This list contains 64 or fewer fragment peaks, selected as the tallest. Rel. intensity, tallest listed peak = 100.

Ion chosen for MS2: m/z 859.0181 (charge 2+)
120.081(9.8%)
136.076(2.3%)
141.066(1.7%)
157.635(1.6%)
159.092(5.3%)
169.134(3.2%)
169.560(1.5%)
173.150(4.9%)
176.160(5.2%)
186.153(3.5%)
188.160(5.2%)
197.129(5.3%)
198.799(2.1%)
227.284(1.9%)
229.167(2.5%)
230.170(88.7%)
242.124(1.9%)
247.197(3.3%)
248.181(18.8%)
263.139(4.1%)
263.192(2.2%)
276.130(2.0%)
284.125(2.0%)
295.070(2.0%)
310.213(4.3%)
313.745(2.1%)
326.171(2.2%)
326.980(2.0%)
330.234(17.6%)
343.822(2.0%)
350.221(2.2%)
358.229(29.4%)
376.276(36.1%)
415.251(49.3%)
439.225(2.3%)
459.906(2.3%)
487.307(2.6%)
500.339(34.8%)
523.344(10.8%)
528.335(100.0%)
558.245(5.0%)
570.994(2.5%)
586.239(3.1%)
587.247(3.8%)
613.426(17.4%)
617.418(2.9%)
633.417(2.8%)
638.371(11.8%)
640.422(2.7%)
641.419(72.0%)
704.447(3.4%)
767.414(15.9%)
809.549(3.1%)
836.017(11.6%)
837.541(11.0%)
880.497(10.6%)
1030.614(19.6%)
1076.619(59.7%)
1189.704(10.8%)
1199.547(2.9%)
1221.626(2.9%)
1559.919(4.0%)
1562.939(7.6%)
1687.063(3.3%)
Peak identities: 376.276 y1 +K(+229.16); 523.344 y2 +F; 638.371 y3 +S(+27.99); 767.414 y4 +E; 880.497 y5 +L; 1076.619 y7 +PV; 1189.704 y8 +L; 358.229 b1 +(+229.16)-Q; 415.251 b2 +G; 528.335 b3 +L; 641.419 b4 +L; 837.541 b6 +PV; 330.234 a1; 500.339 a3; 613.426 a4; 809.549 a6; 169.134 int PV-CO; 197.129 int PV; 310.213 int LPV; 120.081 F immonium; 230.170 whole tag
Best candidate: (+229.16)-QGLLPVLES(+27.99)FK(+229.16) 0.90
Mods: a TMT 6/10/11-plex tag on the N-terminus, formylation on S9 and a TMT 6/10/11-plex tag on K11
Calculated monoisotopic mass: 1716.0228 Da
Precursor mass error: -0.6 ppm
Explained intensity: 78%
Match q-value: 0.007
Protein: Apolipoprotein A-I (APOA1, P02647)
Location: 240-250
Neutral mass: 1716.022 Da
Residues whose order the peaks leave open: P5-V6

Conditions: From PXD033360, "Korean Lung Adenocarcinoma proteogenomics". Origin (species): Homo sapiens. Sample conditions: material: lung tissue; clinical group: never-smoker lung adenocarcinoma without EGFR or ALK alteration; extract: tryptic peptides, high-pH reversed-phase fraction, global proteome; fraction: 1. The digest was prepared with trypsin. Fragment spectra were generated by HCD and measured on Q Exactive.